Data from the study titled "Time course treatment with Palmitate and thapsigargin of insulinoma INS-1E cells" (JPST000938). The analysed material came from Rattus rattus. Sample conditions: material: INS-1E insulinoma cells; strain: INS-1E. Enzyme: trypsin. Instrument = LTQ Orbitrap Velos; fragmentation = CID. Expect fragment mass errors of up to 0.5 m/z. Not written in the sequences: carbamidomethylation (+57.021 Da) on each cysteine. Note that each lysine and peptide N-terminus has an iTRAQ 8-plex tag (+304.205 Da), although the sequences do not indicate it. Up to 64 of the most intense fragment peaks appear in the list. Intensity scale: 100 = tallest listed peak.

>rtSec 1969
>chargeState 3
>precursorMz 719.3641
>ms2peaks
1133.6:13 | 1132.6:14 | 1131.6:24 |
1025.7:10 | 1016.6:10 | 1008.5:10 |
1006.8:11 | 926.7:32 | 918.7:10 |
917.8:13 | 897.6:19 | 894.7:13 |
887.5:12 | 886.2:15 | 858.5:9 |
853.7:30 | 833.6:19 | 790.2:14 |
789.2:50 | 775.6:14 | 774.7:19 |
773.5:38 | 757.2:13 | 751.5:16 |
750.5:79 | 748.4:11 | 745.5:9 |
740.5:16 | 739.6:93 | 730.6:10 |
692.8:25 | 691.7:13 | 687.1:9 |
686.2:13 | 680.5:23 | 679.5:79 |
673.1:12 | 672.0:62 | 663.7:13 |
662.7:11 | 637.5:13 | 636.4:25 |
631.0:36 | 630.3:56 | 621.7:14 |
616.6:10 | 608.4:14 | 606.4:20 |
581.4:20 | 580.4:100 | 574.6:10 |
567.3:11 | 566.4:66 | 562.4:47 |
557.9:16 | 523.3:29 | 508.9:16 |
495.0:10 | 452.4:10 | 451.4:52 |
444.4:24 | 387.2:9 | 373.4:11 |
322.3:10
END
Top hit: W(+31.99)LHNEDQM(+15.99)AVEK
Conf.: high
Lower-ranked matches: none close
PTMs: dioxidation on W1 and oxidation on M8
Chemical formula: C79[13C]14H146N24[15N]2O30S
Mass error: -5.8 ppm
Explained intensity: 63%
Protein match: Transaldolase (Taldo1, Q9EQS0)
Protein positions: 296-307
Observed mass: 2155.070 Da
Order not shown by the fragments: none
Assigned peaks: {"451.4": "y1", "580.4": "y2", "679.5": "y3", "750.5": "y4", "897.6": "y5", "1025.7": "y6", "523.3": "b1", "636.4": "b2", "773.5": "b3", "887.5": "b4", "444.4": "b4++", "1016.6": "b5", "508.9": "b5++", "1131.6": "b6", "566.4": "b6++", "630.3": "b7++", "739.6": "b9++", "789.2": "b10++", "853.7": "b11++", "730.6": "b9-H2O++", "608.4": "a2", "745.5": "a3", "452.4": "y1 13C", "581.4": "y2 13C", "637.5": "b2 13C", "680.5": "y3 13C", "751.5": "y4 13C", "774.7": "b3 13C", "1132.6": "b6 13C"}